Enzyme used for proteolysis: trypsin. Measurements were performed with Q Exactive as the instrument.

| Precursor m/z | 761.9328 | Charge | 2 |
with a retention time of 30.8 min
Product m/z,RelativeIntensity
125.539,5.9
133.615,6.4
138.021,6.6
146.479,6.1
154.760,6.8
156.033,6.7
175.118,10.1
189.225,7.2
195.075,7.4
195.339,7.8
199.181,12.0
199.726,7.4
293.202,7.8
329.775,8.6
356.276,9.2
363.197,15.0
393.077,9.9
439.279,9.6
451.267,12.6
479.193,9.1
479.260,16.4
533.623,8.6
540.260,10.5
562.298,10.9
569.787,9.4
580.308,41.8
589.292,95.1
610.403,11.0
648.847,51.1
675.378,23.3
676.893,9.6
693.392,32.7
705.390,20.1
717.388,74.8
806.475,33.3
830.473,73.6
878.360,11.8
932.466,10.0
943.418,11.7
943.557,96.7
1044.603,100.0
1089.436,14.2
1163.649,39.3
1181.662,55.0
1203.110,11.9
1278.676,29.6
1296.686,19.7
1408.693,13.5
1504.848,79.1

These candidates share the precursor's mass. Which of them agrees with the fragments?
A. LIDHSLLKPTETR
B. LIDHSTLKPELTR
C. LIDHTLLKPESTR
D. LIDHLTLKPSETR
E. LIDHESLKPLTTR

Answer C: LIDHTLLKPESTR.

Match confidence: confident
Marked peaks: y1 at 175.12 | y3 at 363.20 | y5 at 589.29 | y6 at 717.39 | y7 at 830.47 | y8 at 943.56 | y9 at 1044.60 | y10 at 1181.66 | y11 at 1296.69 | y11++ at 648.85 | y12++ at 705.39 | b4 at 479.26 | b5 at 580.31 | b6 at 693.39 | b7 at 806.48 | y10-H2O at 1163.65 | y11-H2O at 1278.68 | b5-H2O at 562.30 | b6-H2O at 675.38 | a2 at 199.18 | a4 at 451.27